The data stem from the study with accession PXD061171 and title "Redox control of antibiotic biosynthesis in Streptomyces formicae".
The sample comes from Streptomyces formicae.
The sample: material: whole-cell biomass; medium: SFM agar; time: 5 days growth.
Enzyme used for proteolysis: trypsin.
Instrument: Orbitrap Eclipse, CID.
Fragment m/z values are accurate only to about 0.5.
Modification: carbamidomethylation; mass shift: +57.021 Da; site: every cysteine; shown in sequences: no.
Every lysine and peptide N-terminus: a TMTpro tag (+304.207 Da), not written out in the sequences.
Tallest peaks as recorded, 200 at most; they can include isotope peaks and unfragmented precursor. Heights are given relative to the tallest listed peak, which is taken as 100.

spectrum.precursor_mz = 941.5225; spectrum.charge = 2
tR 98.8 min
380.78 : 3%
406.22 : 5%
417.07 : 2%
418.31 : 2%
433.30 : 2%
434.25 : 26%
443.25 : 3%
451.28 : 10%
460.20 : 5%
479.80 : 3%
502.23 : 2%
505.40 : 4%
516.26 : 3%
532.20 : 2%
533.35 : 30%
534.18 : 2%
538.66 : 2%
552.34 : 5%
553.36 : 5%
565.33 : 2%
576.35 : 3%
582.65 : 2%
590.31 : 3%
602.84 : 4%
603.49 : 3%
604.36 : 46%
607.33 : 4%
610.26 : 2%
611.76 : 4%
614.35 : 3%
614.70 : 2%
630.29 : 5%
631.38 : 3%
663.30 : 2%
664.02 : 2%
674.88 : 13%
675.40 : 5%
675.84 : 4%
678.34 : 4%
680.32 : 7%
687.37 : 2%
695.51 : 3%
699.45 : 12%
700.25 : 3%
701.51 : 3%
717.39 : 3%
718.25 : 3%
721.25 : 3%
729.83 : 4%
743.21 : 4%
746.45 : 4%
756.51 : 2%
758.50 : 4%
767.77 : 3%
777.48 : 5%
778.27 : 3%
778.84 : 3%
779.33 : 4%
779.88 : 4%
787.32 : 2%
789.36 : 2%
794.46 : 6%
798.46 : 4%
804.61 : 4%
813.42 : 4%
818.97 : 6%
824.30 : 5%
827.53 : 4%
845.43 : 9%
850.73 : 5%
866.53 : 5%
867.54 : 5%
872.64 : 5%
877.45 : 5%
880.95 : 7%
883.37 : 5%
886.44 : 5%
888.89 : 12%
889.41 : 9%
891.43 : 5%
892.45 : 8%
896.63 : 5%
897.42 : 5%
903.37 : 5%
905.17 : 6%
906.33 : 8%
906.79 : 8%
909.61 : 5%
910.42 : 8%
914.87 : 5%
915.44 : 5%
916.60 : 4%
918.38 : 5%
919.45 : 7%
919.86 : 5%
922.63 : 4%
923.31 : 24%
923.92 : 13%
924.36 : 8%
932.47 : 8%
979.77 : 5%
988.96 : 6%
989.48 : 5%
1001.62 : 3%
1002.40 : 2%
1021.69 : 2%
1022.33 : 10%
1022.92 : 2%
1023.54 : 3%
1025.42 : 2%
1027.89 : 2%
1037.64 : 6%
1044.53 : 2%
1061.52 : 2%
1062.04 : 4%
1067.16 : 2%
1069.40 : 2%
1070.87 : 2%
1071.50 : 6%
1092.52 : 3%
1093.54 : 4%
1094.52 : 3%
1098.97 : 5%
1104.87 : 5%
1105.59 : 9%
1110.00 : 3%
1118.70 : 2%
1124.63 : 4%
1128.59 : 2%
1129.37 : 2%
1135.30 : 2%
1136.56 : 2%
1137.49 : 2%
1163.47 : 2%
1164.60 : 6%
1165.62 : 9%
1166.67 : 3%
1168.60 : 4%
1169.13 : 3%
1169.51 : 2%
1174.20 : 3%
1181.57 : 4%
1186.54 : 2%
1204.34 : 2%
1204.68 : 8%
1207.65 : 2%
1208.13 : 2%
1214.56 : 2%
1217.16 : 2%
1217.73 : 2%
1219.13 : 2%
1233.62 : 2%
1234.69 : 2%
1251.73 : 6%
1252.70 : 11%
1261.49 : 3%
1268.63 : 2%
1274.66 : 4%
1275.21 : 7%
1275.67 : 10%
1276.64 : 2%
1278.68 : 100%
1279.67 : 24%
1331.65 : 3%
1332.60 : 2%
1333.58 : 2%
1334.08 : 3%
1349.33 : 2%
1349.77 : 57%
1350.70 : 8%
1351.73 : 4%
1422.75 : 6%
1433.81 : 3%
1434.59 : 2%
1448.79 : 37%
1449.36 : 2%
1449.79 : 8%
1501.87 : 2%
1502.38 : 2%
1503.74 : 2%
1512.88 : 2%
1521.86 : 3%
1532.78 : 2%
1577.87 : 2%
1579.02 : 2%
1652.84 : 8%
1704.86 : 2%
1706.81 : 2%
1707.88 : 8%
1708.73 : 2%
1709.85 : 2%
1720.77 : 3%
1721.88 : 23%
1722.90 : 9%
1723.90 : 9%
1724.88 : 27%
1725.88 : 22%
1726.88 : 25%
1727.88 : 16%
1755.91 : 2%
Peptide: EVAPGSLFVAFVGER
Match probability: 0.99
Formula: C81[13C]7H137N19[15N]2O24 | Monoisotopic mass: 1881.0321 Da | Error: -0.9 ppm | Bond coverage: 12 of 14 | Organism: Streptomyces formicae | Measured neutral mass: 1881.030 Da
Ion assignments:
- 460.20: y4+
- 607.33: y5+ +F
- 678.34: y6+ +A
- 777.48: y7+ +V
- 1037.64: y9+ +LF
- 1124.63: y10+ +S
- 1181.57: y11+ +G
- 1278.68: y12+ +P
- 1349.77: y13+ +A
- 1448.79: y14+ +V
- 434.25: b1+ +E
- 533.35: b2+ +V
- 604.36: b3+ +A
- 758.50: b5+ +PG
- 845.43: b6+ +S
- 1105.59: b8+ +LF
- 1204.68: b9+ +V
- 1275.67: b10+ +A
- 1422.75: b11+ +F
- 1521.86: b12+ +V
- 1707.88: b14+ +GE
- 443.25: y4-NH3+
- 590.31: y5-NH3+
- 1164.60: y11-NH3+
- 827.53: b6-H2O+
- 406.22: a1+
- 505.40: a2+
- 576.35: a3+
- 932.47: precursor-H2O++
- 534.18: b2+ M+1
- 1276.64: b10+ M+1
- 1279.67: y12+ M+1
- 1350.70: y13+ M+1
- 1708.73: b14+ M+1